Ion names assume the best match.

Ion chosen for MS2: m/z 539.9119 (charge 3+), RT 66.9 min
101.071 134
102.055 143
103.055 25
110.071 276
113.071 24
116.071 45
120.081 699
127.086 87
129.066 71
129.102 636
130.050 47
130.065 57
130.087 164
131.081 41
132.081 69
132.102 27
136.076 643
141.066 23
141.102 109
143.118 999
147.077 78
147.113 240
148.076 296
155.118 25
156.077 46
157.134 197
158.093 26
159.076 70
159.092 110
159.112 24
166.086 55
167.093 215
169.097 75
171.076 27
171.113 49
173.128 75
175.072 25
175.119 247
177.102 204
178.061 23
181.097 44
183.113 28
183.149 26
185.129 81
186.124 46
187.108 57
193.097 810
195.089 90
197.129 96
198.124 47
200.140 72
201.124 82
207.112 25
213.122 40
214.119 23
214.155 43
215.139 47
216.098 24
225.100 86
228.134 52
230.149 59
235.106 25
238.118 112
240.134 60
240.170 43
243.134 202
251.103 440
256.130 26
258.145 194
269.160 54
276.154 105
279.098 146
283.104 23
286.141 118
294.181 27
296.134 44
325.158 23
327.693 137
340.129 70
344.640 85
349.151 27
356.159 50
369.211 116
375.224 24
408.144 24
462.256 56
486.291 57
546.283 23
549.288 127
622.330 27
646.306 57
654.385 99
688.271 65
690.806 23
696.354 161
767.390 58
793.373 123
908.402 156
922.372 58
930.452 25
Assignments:
193.097  a1
120.081  Imm-F
136.076  Imm-Y
129.102  y1-H2O
110.071  Imm-H
147.113  y1
258.145  y2-H2O
130.087  y1-NH3
696.354  y6
102.055  Imm-E
101.071  Imm-Q
549.288  y5
276.154  y2
344.640  b5++
688.271  b5
922.372  b7
767.390  y7
462.256  y4
349.151  b2
930.452  y8
375.224  y3
690.806  y12-NH3++
ID: (+57.02)-YQSHDYAFSSVEK
Probability: 0.70
Competing matches: something unlisted 0.30
Neutral mass: 1616.714 Da

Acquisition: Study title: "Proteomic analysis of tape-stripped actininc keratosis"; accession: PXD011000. Sample species: Homo sapiens. Sample details: material: skin stratum corneum (tape strip); clinical group: actinic keratosis lesion. The proteins were cleaved with trypsin. Fragmentation was carried out by HCD, with Q Exactive as the instrument.